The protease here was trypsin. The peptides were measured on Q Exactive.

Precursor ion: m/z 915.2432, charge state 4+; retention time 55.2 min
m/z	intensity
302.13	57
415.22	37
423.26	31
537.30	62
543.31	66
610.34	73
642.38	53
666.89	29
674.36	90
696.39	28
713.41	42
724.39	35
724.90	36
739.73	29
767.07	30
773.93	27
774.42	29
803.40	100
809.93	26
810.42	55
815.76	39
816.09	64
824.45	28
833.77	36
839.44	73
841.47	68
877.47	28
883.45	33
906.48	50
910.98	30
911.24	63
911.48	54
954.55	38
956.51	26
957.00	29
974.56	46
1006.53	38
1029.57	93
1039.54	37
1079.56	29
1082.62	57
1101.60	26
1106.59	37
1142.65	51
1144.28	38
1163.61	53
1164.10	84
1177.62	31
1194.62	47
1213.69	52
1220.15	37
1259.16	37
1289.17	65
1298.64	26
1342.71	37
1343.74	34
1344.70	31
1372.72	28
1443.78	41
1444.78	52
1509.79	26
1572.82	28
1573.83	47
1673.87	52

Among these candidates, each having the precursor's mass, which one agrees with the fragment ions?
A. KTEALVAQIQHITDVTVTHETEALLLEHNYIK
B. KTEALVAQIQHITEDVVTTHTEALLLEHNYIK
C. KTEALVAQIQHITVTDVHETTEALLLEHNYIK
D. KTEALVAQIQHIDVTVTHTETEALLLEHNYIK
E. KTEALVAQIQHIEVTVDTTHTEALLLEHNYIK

Candidate D.

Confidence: confident
Marked peaks: y6 803.40, y8 1029.57, y5 674.36, b23^3+ 839.44, b11^2+ 610.34, b8 841.47, b5 543.31, b22^3+ isotope 816.09, y4 537.30, TEA internal 302.13, b10 1082.62, y20^2+ 1163.61, b6 642.38, y10 1213.69, y12 isotope 1444.78, y14 1673.87, y9 1142.65, y13 isotope 1573.83, b7 713.41, y12 1443.78, b22^3+ 815.76, b9 954.55, TEAL internal 415.22, y11 1342.71, y21^2+ 1220.15, b13^2+ 724.39, y3 423.26, parent-NH3^4+ 910.98, b12^2+ 666.89, y13 1572.82, b7-NH3 696.39, b15^2+ 824.45, b14^2+ 773.93, y16^2+ 956.51